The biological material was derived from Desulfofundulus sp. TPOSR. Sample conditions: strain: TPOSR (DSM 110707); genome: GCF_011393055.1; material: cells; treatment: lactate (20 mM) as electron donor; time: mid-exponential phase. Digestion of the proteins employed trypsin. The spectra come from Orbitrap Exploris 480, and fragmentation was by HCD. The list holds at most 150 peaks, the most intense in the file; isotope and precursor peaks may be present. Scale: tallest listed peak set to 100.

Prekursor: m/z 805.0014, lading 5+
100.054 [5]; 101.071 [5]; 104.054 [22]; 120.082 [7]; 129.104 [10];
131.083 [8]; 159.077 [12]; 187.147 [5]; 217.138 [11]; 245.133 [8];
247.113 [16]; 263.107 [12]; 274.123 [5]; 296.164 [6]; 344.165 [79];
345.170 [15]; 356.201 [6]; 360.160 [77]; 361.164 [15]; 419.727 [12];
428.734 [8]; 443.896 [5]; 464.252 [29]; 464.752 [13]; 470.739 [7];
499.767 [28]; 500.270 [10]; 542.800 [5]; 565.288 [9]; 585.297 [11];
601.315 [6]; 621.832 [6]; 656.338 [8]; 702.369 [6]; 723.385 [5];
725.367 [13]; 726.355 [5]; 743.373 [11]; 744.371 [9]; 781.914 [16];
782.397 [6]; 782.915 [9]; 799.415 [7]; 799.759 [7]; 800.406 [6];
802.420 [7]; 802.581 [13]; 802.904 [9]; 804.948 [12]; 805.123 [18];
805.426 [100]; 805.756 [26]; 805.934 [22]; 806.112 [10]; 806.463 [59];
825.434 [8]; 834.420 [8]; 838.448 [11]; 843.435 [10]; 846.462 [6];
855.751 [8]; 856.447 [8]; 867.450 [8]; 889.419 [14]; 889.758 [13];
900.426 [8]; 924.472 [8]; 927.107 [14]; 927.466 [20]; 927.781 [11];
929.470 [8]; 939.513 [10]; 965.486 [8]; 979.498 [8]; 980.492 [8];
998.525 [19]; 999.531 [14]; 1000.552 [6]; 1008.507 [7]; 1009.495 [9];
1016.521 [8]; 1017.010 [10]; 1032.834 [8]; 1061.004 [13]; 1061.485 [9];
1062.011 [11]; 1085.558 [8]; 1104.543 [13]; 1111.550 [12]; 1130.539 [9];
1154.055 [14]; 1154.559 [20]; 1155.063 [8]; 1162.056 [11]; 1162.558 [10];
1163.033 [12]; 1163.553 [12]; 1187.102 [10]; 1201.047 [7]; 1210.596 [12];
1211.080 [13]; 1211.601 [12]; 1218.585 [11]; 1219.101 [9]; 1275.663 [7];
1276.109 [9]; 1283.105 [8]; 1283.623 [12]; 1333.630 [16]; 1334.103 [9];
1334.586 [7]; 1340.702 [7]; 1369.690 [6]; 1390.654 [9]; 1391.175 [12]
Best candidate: SALQNAASIAAMILTTETLVAEKPEKEKDTGMGGGM(+15.99)PPM(+15.99)
P(correct): 30%
Other contenders: SALQNAASIAAMILTTETLVAEKPEKEKDTGM(+15.99)GGGMPPM(+15.99) (prob. 30%); SALQNAASIAAMILTTETLVAEKPEKEKDTGM(+15.99)GGGM(+15.99)PPM (prob. 30%)
Same sequence; the site is what is uncertain.
Observed mass: 4019.971 Da
Matched peaks (top candidate):
Imm-Q	101.071
Imm-M	104.054
a2	131.083
b2	159.077
y2	263.107
AAM internal	274.123
y3-CH4SO	296.164
y3	360.160
y3 iso1	361.164
b6	585.297
b7	656.338
b8-H2O	725.367
b8-NH3	726.355
b8	743.373
b8 iso1	744.371
b9-H2O	838.448
y24^3+	855.751
b9	856.447
y25^3+	889.419
y25^3+ iso1	889.758
y26^3+	927.107
b11	998.525
b11 iso1	999.531
y20^2+	1061.004
b12-H2O	1111.550
y24^2+	1283.105
y25^2+	1333.630